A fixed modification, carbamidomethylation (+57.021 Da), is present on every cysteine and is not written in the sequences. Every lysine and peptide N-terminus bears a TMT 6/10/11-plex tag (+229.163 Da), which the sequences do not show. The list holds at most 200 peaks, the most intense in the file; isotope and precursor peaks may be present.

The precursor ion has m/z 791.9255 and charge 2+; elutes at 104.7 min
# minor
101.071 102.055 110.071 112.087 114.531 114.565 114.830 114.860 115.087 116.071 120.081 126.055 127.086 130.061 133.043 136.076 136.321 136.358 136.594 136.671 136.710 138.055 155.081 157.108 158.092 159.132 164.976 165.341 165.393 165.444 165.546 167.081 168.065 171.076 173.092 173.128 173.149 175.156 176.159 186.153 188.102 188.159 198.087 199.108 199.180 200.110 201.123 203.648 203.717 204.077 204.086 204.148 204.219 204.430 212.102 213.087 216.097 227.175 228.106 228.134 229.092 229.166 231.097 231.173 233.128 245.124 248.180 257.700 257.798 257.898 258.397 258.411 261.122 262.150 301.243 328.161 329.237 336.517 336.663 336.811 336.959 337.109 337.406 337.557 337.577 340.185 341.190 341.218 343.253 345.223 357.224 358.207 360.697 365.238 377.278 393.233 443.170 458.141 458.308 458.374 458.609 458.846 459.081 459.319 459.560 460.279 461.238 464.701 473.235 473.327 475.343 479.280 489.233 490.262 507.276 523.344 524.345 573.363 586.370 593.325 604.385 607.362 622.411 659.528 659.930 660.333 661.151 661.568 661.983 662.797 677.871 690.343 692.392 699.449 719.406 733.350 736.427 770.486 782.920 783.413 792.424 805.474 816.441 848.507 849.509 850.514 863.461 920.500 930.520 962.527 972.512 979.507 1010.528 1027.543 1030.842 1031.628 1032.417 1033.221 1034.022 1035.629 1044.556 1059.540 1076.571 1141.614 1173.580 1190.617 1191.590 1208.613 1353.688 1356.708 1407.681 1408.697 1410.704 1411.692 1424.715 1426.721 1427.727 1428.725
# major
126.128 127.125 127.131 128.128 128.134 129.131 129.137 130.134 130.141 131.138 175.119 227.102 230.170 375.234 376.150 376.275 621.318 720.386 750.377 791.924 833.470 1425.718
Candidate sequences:
  YNNVLPYDISR 0.99
Modified residues: only the fixed ones; Precursor mass error: +0.7 ppm; Intensity explained: 66%; Cleavages seen: 10 of 10; Source protein: Receptor-type tyrosine-protein phosphatase eta (Ptprj, Q64455); Organism: Mus musculus; Neutral mass: 1581.836 Da
Annotation: 112.087 = imm. R-NH3 | 126.128 = reporter | 127.125 = reporter | 127.131 = reporter | 128.128 = reporter | 128.134 = reporter | 129.131 = reporter | 129.137 = reporter | 130.134 = reporter | 130.141 = reporter | 131.138 = reporter | 136.076 = imm. Y | 157.108 = y1-H2O | 158.092 = y1-NH3 | 175.119 = y1 | 230.170 = intact tag | 231.173 = intact tag 13C | 245.124 = y2-NH3 | 262.150 = y2 | 328.161 = internal NNV | 357.224 = y3-H2O | 358.207 = y3-NH3 | 365.238 = a1 | 375.234 = y3 | 376.150 = internal PYD | 393.233 = b1 | 473.235 = y4-NH3 | 479.280 = a2 | 489.233 = internal LPYD | 490.262 = y4 | 507.276 = b2 | 593.325 = a3 | 621.318 = b3 | 692.392 = a4 | 720.386 = b4 | 733.350 = y6-NH3 | 750.377 = y6 | 782.920 = precursor-H2O++ | 783.413 = precursor-NH3++ | 791.924 = precursor++ | 792.424 = precursor++ 13C | 805.474 = a5 | 816.441 = b5-NH3 | 833.470 = b5 | 863.461 = y7 | 930.520 = b6 | 962.527 = y8 | 1059.540 = y9-NH3 | 1076.571 = y9 | 1173.580 = y10-NH3 | 1190.617 = y10 | 1191.590 = b8-NH3 | 1208.613 = b8

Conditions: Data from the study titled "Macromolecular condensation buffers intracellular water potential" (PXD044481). The material is from Mus musculus. Conditions of this sample: material: primary lung fibroblasts; tmt channels: control, hypoosmotic, hyperosmotic, low temperature, high temperature (duplicates) mixed in one run. The sample was digested using trypsin. Data were collected with HCD fragmentation on Q Exactive.